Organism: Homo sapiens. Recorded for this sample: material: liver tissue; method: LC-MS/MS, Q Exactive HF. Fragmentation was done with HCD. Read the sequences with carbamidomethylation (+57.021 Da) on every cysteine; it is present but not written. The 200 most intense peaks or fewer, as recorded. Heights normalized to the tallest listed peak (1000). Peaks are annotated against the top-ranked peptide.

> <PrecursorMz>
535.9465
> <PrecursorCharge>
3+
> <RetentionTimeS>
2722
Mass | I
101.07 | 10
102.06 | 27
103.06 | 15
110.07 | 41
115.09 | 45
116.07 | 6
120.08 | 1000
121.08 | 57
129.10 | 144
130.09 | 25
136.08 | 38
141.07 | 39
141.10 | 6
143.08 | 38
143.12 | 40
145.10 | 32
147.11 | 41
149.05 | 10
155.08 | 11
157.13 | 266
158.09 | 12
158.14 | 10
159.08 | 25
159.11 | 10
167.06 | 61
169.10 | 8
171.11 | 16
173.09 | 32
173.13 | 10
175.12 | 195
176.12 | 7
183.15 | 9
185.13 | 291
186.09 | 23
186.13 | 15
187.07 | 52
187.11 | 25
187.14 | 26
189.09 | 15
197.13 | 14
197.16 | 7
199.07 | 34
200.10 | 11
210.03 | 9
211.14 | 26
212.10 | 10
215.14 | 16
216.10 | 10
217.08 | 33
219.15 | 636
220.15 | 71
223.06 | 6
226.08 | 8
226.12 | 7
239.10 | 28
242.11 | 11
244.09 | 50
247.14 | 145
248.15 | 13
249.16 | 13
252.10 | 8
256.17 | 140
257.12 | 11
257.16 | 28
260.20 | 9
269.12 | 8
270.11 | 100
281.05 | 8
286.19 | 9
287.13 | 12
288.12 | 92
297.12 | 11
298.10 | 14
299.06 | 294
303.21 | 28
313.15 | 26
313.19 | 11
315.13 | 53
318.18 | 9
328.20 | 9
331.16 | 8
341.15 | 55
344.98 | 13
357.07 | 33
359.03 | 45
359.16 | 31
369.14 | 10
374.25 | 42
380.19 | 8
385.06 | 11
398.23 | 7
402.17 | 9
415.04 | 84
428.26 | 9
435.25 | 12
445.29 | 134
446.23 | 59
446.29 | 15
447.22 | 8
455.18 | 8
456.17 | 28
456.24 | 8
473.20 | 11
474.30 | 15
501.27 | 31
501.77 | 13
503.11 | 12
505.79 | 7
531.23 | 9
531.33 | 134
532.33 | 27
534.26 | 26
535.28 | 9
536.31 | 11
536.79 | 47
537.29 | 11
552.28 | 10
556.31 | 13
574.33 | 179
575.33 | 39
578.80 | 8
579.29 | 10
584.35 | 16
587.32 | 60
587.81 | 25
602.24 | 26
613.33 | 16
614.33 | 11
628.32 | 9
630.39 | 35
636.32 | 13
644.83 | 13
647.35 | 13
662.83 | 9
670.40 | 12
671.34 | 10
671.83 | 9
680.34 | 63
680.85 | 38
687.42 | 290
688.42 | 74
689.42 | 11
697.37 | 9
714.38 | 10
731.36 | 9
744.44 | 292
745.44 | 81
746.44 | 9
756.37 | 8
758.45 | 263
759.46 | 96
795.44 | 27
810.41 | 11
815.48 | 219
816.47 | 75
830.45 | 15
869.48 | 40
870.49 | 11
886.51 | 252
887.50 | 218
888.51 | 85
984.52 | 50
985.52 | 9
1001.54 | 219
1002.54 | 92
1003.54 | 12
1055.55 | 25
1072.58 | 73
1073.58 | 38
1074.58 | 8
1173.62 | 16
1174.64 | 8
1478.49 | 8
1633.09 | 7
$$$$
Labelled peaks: 175.12 (y1 +R), 303.21 (y2 +K), 374.25 (y3 +A), 445.29 (y4 +A), 574.33 (y5 +E), 687.42 (y6 +L), 758.45 (y7 +A), 887.50 (y8 +E), 1001.54 (y9 +N), 501.27 (y9(2+)), 1072.58 (y10 +A), 1173.62 (y11 +T), 587.32 (y11(2+)), 644.83 (y12(2+) +D), 680.34 (y13(2+) +A), 247.14 (b2 +FV), 318.18 (b3 +A), 158.09 (y1-NH3), 286.19 (y2-NH3), 428.26 (y4-NH3), 869.48 (y8-H2O), 435.25 (y8-H2O(2+)), 984.52 (y9-NH3), 1055.55 (y10-NH3), 578.80 (y11-NH3(2+)), 671.34 (y13-H2O(2+)), 671.83 (y13-NH3(2+)), 219.15 (a2), 115.09 (internal AA-CO), 143.08 (internal AA), 143.12 (internal VA-CO), 145.10 (internal TA-CO), 155.08 (internal TA-H2O), 157.13 (internal AL-CO), 159.08 (internal AD-CO), 171.11 (internal VA), 173.09 (internal TA), 185.13 (internal AL), 186.09 (internal AN), 187.07 (internal AD), 189.09 (internal DT-CO), 199.07 (internal DT-H2O), 216.10 (internal NE-CO), 217.08 (internal DT), 226.08 (internal NE-H2O), 244.09 (internal NE), 269.12 (internal TAN-H2O), 270.11 (internal ADT-H2O), 287.13 (internal TAN), 288.12 (internal ADT), 297.12 (internal ANE-H2O), 315.13 (internal ANE), 359.16 (internal ADTA), 102.06 (imm(E)), 120.08 (imm(F)), 121.08 (imm(F) M+1), 158.14 (internal AL-CO M+1), 176.12 (y1 M+1), 186.13 (internal AL M+1), 220.15 (a2 M+1), 248.15 (b2 M+1), 446.29 (y4 M+1), 501.77 (y9(2+) M+1), 575.33 (y5 M+1), 680.85 (y13(2+) M+1), 688.42 (y6 M+1), 689.42 (y6 M+2), 759.46 (y7 M+1), 870.49 (y8-H2O M+1), 888.51 (y8 M+1), 985.52 (y9-NH3 M+1), 1002.54 (y9 M+1), 1073.58 (y10 M+1), 1074.58 (y10 M+2)
Potential peptides:
* FVADTANEALEAAKR (99%)
Precursor error: +1.1 ppm
Bond coverage: 13 of 14
Source protein: Succinate--CoA ligase [GDP-forming] subunit beta, mitochondrial (SUCLG2, Q96I99)
Protein positions: 60-74
Taxon: Homo sapiens